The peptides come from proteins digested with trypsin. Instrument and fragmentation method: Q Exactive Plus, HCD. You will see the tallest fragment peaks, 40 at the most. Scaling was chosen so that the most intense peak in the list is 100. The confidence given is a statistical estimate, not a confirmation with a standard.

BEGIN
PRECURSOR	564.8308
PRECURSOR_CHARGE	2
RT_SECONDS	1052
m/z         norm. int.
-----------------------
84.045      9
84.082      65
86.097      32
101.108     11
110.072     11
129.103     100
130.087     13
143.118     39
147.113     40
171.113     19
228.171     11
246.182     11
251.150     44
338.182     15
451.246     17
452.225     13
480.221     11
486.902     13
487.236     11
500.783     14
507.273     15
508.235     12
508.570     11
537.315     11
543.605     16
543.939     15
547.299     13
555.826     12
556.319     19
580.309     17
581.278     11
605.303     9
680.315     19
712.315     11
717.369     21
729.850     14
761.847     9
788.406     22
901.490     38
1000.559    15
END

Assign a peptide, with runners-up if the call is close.
1. KVLAHGFTQK (confident)

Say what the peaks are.
84.045 is immonium Q-NH3 | 84.082 is immonium K-NH3 | 86.097 is immonium L/I | 101.108 is a1 | 110.072 is immonium H | 129.103 is y1-H2O | 130.087 is y1-NH3 | 147.113 is y1 | 228.171 is b2 | 451.246 is y8++ | 500.783 is y9++ | 555.826 is prec-H2O++ | 556.319 is prec-NH3++ | 580.309 is y5 | 717.369 is y6 | 788.406 is y7 | 901.490 is y8 | 1000.559 is y9